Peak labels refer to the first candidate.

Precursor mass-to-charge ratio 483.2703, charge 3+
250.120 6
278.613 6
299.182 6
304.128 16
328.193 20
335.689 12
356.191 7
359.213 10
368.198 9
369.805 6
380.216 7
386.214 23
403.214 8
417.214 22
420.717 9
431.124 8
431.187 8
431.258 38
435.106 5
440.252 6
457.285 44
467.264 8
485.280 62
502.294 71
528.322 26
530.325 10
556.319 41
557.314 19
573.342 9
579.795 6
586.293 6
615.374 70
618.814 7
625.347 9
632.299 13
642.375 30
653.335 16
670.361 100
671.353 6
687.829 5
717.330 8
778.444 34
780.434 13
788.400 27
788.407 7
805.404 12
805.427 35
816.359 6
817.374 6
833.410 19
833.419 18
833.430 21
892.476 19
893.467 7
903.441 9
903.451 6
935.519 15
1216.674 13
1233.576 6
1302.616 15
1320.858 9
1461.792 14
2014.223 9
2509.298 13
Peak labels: 431.258 -> y5 | 502.294 -> y6 | 615.374 -> y7 | 778.444 -> y8 | 892.476 -> y9 | 299.182 -> b3 | 386.214 -> b4 | 485.280 -> b5 | 556.319 -> b6 | 670.361 -> b7 | 335.689 -> b7²⁺ | 833.430 -> b8 | 417.214 -> b8²⁺ | 368.198 -> b4-H2O | 467.264 -> b5-H2O | 653.335 -> b7-NH3 | 586.293 -> b13-NH3²⁺ | 457.285 -> a5 | 528.322 -> a6 | 805.427 -> a8
Assignment: RAASVANYLAGGGIK (secure, 99%)
Mods: none | Molecular formula: C63H106N20O19 | Calculated mass: 1446.7943 Da | Bonds covered: 8 of 14

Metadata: Enzyme: trypsin. Spectra from timsTOF Pro.